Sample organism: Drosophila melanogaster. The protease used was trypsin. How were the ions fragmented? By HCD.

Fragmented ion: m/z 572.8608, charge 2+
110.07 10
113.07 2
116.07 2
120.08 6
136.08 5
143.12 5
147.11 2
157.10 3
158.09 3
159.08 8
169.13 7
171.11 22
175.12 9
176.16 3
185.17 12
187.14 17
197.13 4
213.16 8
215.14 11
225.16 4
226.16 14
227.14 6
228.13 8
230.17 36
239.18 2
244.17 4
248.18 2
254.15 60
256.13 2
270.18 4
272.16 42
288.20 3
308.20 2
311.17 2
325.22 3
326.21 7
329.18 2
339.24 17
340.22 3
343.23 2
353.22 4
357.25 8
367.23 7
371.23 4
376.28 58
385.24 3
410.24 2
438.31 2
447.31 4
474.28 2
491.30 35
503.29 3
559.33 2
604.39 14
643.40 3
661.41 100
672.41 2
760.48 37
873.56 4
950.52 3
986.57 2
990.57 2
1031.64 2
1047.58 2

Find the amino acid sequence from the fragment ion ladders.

Converting the precursor at m/z 572.8608 (2+) to neutral mass gives 1143.707 Da.

y series, C-terminal residue first, counted from water plus a proton (19.018):
y1 376.28: +357.26 = K(+229.16)
y2 491.30: +115.02 = D
y3 604.39: +113.09 = L/I
y4 661.41: +57.02 = G
y5 760.48: +99.07 = V
y6 873.56: +113.08 = L/I
y8 1031.64: +158.08 = perhaps A + S, or G + T (order unknown)
From the last y ion to the whole peptide (MH+): 113.07 = L/I

b ions read from the N-terminal end; the starting point is a proton (1.007):
b2 171.11: +170.10 = perhaps A + V, or G + L/I (order unknown)
b3 272.16: +101.05 = T
b4 385.24: +113.08 = L/I

b 171.11 plus y 1031.64 differs from the neutral mass plus two protons by 57.03 = G

The peptide matched here is IGTLVGIDK[+229.1629]; its mass is calculated as 1143.707 Da. Telling L from I takes more than these masses.

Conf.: 0.99
Marked peaks: y4 661.41, b3-H2O 254.15, y1 376.28, b3 272.16, y5 760.48, cleaved tag 230.17, y2 491.30, b2 171.11, int(TL-CO) 187.14, y3 604.39, int(LV-CO) 185.17, int(TL) 215.14, int(GT) 159.08, a4 357.25, int(LV) 213.16, b4-H2O 367.23, a2 143.12, int(GTLV) 371.23, a3 244.17, y6 873.56, int(LVG) 270.18, int(TL-H2O) 197.13, int(VG) 157.10, y4-H2O 643.40, b4 385.24, y8 1031.64, y2-NH3 474.28